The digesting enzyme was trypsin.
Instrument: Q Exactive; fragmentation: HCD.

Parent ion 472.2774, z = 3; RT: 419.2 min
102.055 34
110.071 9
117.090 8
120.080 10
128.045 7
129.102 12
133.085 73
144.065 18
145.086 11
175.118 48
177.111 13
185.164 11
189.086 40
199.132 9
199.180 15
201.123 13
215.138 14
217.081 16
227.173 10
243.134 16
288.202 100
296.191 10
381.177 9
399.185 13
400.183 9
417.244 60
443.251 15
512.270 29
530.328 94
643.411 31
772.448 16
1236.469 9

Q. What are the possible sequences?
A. DTISLLEILELR
ID confidence: 99%
Alternatives: none found

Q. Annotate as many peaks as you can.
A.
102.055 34 immonium E
110.071 9 unassigned
117.090 8 unassigned
120.080 10 unassigned
128.045 7 unassigned
129.102 12 unassigned
133.085 73 unassigned
144.065 18 unassigned
145.086 11 unassigned
175.118 48 y1+
177.111 13 unassigned
185.164 11 unassigned
189.086 40 a2+
199.132 9 unassigned
199.180 15 internal LL-CO
201.123 13 internal IS
215.138 14 internal TI
217.081 16 b2+
227.173 10 internal LL
243.134 16 internal LE
288.202 100 y2+
296.191 10 unassigned
381.177 9 unassigned
399.185 13 b4-H2O+
400.183 9 unassigned
417.244 60 y3+
443.251 15 internal SLLE
512.270 29 b5-H2O+
530.328 94 y4+
643.411 31 y5+
772.448 16 y6+
1236.469 9 unassigned

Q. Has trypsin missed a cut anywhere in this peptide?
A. No missed sites.

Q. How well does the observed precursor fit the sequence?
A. A theoretical m/z of 472.2766 puts the error at +1.7 ppm.

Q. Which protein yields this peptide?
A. protein-tyrosine-phosphatase (TRIADDRAFT_64201, B3S630, Trichoplax adhaerens), residues 7 to 18.

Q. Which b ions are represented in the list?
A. b2.